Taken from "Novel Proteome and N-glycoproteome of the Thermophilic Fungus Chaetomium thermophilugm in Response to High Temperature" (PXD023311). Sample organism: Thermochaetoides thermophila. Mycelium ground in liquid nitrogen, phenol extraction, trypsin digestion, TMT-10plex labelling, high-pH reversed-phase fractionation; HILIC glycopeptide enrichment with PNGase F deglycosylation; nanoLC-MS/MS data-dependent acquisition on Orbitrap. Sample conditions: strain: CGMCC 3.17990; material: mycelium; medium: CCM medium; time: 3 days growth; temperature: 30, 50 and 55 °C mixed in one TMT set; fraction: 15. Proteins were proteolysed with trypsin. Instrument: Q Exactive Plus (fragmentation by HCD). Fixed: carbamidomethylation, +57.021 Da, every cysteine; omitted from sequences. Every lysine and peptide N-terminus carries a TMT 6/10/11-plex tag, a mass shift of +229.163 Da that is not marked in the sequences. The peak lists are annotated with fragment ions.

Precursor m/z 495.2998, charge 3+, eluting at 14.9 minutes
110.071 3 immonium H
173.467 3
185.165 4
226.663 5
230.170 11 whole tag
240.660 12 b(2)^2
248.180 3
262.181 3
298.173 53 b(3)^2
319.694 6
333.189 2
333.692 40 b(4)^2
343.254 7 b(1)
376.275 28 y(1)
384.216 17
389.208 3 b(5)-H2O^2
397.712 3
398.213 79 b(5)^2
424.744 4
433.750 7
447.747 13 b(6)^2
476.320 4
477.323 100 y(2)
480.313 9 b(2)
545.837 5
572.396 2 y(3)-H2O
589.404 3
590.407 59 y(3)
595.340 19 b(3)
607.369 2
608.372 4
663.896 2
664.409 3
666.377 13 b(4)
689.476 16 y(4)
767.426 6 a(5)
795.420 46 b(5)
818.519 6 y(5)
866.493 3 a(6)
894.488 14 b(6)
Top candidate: IHDAEVITK - 0.99
Explained intensity: 87%; Cleavages seen: 8 of 8; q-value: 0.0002; Protein: FAD-binding domain-containing protein (CTHT_0033290, G0S5K6); Location: 351-359; Observed mass: 1482.878 Da; Stretches of unproven order: none